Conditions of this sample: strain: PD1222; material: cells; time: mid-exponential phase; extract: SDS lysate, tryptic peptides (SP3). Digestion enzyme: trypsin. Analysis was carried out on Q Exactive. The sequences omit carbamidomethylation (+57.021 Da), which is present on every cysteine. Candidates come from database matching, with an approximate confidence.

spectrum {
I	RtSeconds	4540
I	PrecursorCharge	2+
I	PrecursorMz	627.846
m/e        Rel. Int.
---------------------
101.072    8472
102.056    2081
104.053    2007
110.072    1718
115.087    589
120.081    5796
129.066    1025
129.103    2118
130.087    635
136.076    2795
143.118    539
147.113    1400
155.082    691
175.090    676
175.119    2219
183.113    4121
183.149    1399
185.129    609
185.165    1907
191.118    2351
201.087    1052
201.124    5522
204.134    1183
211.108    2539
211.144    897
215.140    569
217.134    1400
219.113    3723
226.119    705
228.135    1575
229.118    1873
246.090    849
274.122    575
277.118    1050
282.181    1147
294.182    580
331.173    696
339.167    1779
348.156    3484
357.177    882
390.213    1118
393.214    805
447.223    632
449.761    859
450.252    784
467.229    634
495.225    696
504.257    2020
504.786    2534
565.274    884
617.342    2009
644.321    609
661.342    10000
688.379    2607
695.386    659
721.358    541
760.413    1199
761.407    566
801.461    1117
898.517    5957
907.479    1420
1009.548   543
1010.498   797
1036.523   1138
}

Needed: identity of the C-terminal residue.
It is lysine (K).

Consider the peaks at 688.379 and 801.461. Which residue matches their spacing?
gap=113.082; residue=leucine or isoleucine (L/I); residue mass=113.084

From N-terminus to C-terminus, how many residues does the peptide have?
Residue count: 11.

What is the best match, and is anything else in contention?
EVQPLALNWGK
Estimated probability: 99%
Could also be: n/a

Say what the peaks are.
y1 +K 147.113; y2 +G 204.134; y3 +W 390.213; y4 +N 504.257; y5 +L 617.342; y6 +A 688.379; y7 +L 801.461; y8 +P 898.517; y8++ 449.761; b2 +EV 229.118; b3 +Q 357.177; y1-H2O 129.103; y1-NH3 130.087; y9-NH3 1009.548; b2-H2O 211.108; b3-H2O 339.167; a1 102.056; a2 201.124; internal PLA 282.181; internal PLALNW 695.386; imm Q 101.072

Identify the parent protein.
2-dehydro-3-deoxy-L-arabinonate dehydratase (Pden_4666, A1BB33), residues 300 to 310.